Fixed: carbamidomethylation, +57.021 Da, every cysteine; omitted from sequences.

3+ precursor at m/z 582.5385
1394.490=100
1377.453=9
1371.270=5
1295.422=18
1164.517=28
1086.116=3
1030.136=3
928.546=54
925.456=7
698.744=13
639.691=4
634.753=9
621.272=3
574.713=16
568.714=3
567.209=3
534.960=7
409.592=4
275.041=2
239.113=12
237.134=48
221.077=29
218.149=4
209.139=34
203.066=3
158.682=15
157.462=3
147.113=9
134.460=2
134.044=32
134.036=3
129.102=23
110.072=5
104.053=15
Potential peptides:
1) VNGDDHHEEDMDMSD: fairly confident
Modified residues: none
Error: -0.2 ppm
Intensity explained: 40%
Bonds covered: 4 of 14
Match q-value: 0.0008
Protein match: Serine/arginine-rich splicing factor 11 (SRSF11, Q05519)
Location: 470-484
Taxon: Homo sapiens
Neutral mass: 1744.594 Da
Peak identities:
1394.490=100 = b12
1377.453=9 = b12-NH3
1371.270=5 = ?
1295.422=18 = ?
1164.517=28 = ?
1086.116=3 = ?
1030.136=3 = ?
928.546=54 = ?
925.456=7 = ?
698.744=13 = ?
639.691=4 = ?
634.753=9 = ?
621.272=3 = ?
574.713=16 = b10++
568.714=3 = ?
567.209=3 = ?
534.960=7 = ?
409.592=4 = ?
275.041=2 = ?
239.113=12 = ?
237.134=48 = ?
221.077=29 = y2
218.149=4 = ?
209.139=34 = ?
203.066=3 = y2-H2O
158.682=15 = ?
157.462=3 = ?
147.113=9 = ?
134.460=2 = ?
134.044=32 = y1
134.036=3 = ?
129.102=23 = ?
110.072=5 = immonium H
104.053=15 = immonium M

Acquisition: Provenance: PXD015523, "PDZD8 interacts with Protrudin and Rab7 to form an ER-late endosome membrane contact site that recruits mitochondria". Organism: Homo sapiens. DSP-crosslinked HCT116 lysates; antibody pull-down on protein G magnetic beads, on-column trypsin digestion, C18 StageTips; 50 cm PepMap column, 140 min gradient, Q Exactive Plus, data-dependent top-10 HCD; MaxQuant/Andromeda peak lists. Experimental condition: strain: HCT116; material: cells; treatment: DSP crosslinking; extract: immunoprecipitation, on-bead tryptic digest. For digestion, trypsin was used. Instrument used: Q Exactive Plus. Peaks come from MaxQuant's processed lists, in which most multiply charged fragments are given as 1+.